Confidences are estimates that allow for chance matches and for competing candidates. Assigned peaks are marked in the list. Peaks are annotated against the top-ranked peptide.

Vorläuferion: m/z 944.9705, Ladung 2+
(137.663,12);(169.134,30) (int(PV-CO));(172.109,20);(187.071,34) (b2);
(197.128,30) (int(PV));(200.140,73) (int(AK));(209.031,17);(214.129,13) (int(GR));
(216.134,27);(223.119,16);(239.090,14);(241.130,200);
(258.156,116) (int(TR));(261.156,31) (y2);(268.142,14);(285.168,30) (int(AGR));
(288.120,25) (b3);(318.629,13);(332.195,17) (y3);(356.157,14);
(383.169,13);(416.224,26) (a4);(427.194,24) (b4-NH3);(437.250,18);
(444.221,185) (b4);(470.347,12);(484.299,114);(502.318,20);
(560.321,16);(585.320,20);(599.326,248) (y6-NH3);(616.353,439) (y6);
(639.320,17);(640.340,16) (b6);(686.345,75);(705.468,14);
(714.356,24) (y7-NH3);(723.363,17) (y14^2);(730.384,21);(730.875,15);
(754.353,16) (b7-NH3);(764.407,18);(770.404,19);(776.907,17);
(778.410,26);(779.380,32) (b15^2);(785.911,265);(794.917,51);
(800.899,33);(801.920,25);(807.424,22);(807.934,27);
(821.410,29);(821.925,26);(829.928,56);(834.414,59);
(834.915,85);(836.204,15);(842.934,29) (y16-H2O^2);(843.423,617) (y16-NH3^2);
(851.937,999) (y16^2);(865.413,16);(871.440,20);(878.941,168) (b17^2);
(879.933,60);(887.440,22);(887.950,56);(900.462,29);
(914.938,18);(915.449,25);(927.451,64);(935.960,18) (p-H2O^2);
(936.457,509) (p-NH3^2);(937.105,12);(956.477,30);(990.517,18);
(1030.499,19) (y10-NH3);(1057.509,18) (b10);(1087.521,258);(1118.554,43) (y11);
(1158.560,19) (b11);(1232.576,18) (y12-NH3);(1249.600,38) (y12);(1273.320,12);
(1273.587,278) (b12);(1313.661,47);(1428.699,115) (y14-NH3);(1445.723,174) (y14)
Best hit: ADTRPVMANTTDAGRAKN
Match confidence: 99%
PTMs: none | Molecular formula: C75H129N27O28S | Monoisotopic mass: 1887.9221 Da | Protein: Putative Outer membrane protein, OmpA/MotB family (NITMOv2_0198, A0A0K2G6R5) | Species: Nitrospira moscoviensis | Observed mass: 1887.926 Da | Stretches of unproven order: A1-D2, P5-V6, A8-T10, A13-R15

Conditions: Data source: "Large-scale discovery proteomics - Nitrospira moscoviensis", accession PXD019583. In terms of species, the sample is from Nitrospira moscoviensis. Conditions of this sample: strain: M-1; genome: NZ_CP011801.1; material: cells; medium: NOB mineral salts medium with nitrite; setting: membrane bioreactor, steady state; extract: membrane protein fraction (DDM solubilised). The protease here was chymotrypsin. Instrument = Q Exactive.